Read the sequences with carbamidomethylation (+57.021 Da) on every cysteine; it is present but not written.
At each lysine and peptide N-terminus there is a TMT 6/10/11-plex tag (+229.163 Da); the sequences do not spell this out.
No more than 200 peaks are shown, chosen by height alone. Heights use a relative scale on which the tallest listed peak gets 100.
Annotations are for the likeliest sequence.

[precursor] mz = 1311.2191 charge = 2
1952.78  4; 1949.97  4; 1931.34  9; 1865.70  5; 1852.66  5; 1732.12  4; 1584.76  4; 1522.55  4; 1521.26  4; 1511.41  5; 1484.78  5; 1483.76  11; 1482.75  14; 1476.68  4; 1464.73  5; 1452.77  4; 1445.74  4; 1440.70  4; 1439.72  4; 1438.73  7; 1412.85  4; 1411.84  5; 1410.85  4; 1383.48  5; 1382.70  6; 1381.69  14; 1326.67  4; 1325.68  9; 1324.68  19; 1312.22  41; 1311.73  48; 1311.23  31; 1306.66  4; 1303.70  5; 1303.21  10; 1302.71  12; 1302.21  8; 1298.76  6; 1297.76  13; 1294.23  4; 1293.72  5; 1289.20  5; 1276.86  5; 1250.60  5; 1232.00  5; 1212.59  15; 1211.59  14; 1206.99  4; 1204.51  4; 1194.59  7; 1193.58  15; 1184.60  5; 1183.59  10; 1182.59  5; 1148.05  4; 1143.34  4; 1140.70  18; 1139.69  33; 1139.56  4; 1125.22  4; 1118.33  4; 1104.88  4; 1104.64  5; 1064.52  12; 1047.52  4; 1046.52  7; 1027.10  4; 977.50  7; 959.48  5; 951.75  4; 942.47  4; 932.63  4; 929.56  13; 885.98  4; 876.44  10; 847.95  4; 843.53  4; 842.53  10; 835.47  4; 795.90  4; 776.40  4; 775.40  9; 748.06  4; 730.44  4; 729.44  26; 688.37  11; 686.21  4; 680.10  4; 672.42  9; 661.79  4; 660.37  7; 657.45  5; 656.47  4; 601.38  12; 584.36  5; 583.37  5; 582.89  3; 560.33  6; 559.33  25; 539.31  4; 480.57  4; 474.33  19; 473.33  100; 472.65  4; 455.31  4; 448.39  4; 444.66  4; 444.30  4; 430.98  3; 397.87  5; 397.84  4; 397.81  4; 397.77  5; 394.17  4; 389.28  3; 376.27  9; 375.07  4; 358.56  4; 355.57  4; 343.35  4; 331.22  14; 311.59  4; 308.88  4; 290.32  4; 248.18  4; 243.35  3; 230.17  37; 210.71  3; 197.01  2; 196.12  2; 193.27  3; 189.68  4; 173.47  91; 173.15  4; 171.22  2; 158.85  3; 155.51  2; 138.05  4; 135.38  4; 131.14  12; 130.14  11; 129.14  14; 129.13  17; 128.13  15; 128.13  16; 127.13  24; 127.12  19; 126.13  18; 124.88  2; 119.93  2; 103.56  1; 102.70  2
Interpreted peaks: 126.13 reporter ion, 127.12 reporter ion, 127.13 reporter ion, 128.13 reporter ion, 128.13 reporter ion, 129.13 reporter ion, 129.14 reporter ion, 130.14 reporter ion, 131.14 reporter ion, 230.17 tag ion, 331.22 b1, 376.27 y1, 444.30 b2, 455.31 y2-H2O, 473.33 y2, 474.33 y2 13C, 559.33 b3, 560.33 b3 13C, 583.37 y3-H2O, 584.36 y3-NH3, 601.38 y3, 660.37 a4, 672.42 y4, 688.37 b4, 729.44 y5, 730.44 y5 13C, 775.40 b5, 842.53 y6, 843.53 y6 13C, 876.44 b6, 929.56 y7, 959.48 b7-H2O, 977.50 b7, 1046.52 b8-H2O, 1047.52 b8-H2O 13C, 1064.52 b8, 1139.69 y9, 1140.70 y9 13C, 1183.59 a9, 1184.60 a9 13C, 1193.58 b9-H2O, 1194.59 b9-H2O 13C, 1211.59 b9, 1212.59 b9 13C, 1297.76 y11, 1298.76 y11 13C, 1302.21 parent-H2O(2+), 1302.71 parent-H2O(2+) 13C, 1303.21 parent-H2O(2+) 13C2, 1306.66 b10-H2O, 1311.23 parent(2+), 1311.73 parent(2+) 13C, 1312.22 parent(2+) 13C2, 1324.68 b10, 1325.68 b10 13C, 1381.69 b11, 1382.70 b11 13C, 1410.85 y12, 1411.84 y12 13C, 1412.85 y12 13C2, 1464.73 b12-H2O, 1482.75 b12, 1483.76 b12 13C
Top hit: TIDESTTSFIGTPLSLGAQPK
Reliability: secure
PTMs: only the fixed ones
Precursor error: -4.9 ppm
Share of listed intensity explained: 67%
Protein match: Putative actin cortical patch component protein (CTHT_0046070, G0S9J1)
Protein's organism: Chaetomium thermophilum
Precursor neutral mass: 2620.424 Da

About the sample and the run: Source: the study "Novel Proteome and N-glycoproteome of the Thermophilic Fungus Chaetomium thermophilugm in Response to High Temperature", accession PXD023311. Biological source: Thermochaetoides thermophila. Experimental condition: strain: CGMCC 3.17990; material: mycelium; medium: CCM medium; time: 3 days growth; temperature: 30, 50 and 55 °C mixed in one TMT set; fraction: 10. Proteolysis was carried out with trypsin. Spectra from Q Exactive Plus, fragmentation method HCD.